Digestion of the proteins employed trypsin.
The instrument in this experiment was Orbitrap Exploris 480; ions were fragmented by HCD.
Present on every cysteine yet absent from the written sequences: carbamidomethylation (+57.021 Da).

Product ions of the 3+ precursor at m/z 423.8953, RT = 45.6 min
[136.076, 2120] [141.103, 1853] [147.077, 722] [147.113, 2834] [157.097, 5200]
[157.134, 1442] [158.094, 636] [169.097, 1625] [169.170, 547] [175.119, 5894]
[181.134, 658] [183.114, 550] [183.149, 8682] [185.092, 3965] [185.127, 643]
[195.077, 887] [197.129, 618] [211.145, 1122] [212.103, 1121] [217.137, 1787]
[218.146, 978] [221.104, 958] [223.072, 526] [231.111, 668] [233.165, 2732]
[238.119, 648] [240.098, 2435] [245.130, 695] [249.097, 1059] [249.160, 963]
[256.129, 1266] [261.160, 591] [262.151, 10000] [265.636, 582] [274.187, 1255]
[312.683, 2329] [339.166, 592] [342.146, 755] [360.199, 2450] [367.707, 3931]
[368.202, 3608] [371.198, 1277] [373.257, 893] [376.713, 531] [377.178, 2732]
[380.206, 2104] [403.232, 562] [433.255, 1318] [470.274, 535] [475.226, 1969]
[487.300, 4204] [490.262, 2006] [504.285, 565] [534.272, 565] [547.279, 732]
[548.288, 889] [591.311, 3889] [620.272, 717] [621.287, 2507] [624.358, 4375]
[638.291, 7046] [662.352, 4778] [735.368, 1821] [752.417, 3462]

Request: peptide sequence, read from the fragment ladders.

The 3+ precursor ion, m/z 423.8953, has neutral mass 1268.664 Da.

y ions read from the C-terminal end; the starting point is water plus a proton (19.018):
y1 175.119: +156.101 = R
y2 274.187: +99.068 = V
y3 373.257: +99.070 = V
y4 487.300: +114.043 = N
y5 624.358: +137.058 = H
y6 752.417: +128.059 = Q
Going from the last y ion to the whole peptide (MH+): 517.25 = a gap that this step does not resolve

Sequence with mass gaps: [517.25 Da]QHNVVR.

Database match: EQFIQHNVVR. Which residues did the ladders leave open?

EQFI accounts for the 517.25 gap (calc. 517.254).
Total: 1268.663 Da calculated, 1268.664 Da from the precursor.

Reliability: 99%
Matched peaks: y1-NH3 158.09 | y1 175.12 | b2-H2O 240.10 | y2 274.19 | y5++ 312.68 | y6-NH3++ 368.20 | y3 373.26 | y6++ 376.71 | y7++ 433.26 | y4-NH3 470.27 | y4 487.30 | b9++ 548.29 | y5 624.36 | y6 752.42